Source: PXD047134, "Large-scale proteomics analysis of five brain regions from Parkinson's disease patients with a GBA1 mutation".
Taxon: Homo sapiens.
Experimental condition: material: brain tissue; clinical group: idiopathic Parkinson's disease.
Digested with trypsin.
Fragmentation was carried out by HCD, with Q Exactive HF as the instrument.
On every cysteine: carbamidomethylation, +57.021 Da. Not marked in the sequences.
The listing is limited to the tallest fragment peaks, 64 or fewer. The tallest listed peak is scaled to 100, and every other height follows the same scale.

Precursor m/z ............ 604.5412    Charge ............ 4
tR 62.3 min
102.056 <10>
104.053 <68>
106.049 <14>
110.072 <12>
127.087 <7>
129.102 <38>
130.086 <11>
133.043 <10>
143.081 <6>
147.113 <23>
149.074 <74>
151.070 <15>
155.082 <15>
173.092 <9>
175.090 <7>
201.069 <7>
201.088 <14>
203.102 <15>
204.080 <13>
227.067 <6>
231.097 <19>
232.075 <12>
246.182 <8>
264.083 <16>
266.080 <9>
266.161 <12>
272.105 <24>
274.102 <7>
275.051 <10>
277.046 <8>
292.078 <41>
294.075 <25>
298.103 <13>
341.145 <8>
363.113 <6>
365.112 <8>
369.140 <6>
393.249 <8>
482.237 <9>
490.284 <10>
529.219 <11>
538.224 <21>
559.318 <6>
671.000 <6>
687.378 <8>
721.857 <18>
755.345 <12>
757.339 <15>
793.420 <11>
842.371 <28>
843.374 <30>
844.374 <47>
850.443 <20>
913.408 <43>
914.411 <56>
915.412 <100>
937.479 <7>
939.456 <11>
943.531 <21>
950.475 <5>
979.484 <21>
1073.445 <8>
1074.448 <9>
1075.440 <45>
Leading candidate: EDAAEETVKPGPEEGTLEKEEK, 60% / another sequence or form, 40%
Peak labels:
129.102: y1-H2O
147.113: y1
721.857: y13++
203.102: y3++
298.103: b3-H2O
130.086: y1-NH3
102.056: a1
369.140: b4-H2O
671.000: b19+++
227.067: b2-H2O
950.475: y17++
Looks chimeric with: EAASYQEALAR [z=2] - b2 201.088, y5 559.318, y6 687.378, y7 850.443, y8 937.479